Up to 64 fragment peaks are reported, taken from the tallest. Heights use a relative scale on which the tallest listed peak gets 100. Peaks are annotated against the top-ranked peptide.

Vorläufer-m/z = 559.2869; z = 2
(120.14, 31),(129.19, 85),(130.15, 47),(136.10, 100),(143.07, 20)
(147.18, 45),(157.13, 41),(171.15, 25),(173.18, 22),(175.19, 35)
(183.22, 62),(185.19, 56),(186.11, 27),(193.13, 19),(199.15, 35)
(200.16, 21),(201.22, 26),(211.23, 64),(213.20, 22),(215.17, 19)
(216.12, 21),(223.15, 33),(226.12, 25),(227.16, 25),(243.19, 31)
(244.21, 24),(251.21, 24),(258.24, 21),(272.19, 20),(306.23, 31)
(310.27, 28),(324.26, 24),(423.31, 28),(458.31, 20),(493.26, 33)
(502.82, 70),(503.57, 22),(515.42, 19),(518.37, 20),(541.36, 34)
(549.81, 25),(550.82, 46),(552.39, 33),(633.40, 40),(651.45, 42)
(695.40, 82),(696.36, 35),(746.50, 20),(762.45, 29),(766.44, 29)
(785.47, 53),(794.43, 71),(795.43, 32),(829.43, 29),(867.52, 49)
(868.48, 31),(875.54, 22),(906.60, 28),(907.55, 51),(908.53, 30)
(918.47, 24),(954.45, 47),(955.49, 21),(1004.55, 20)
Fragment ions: 175.19: y1 | 493.26: y4 | 695.40: y6 | 794.43: y7 | 907.55: y8 | 1004.55: y9 | 502.82: y9++ | 211.23: b2 | 324.26: b3 | 423.31: b4 | 157.13: y1-H2O | 193.13: b2-H2O | 306.23: b3-H2O | 183.22: a2 | 696.36: y6 isotope | 795.43: y7 isotope | 908.53: y8 isotope
Possible sequences: {"LPLVSDGTC(cam)R": "very high"}
Molecular formula: C46H80N14O16S
Monoisotopic mass: 1116.5597 Da
Precursor mass error: -0.4 ppm
Matched intensity: 32%
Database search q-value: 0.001
Protein: Peptidase S1 domain-containing protein (A0A913Y0D6)
Organism: Exaiptasia diaphana
Precursor neutral mass: 1116.559 Da

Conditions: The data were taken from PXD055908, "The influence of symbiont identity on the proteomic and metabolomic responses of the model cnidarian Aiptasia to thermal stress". The sample was taken from Exaiptasia diaphana. Sample details: material: host tissue fraction (symbionts removed). Proteolysis: trypsin. Recorded with HCD fragmentation (instrument: Orbitrap Fusion Lumos). Fragments were measured at unit resolution, so match them within 0.5 m/z.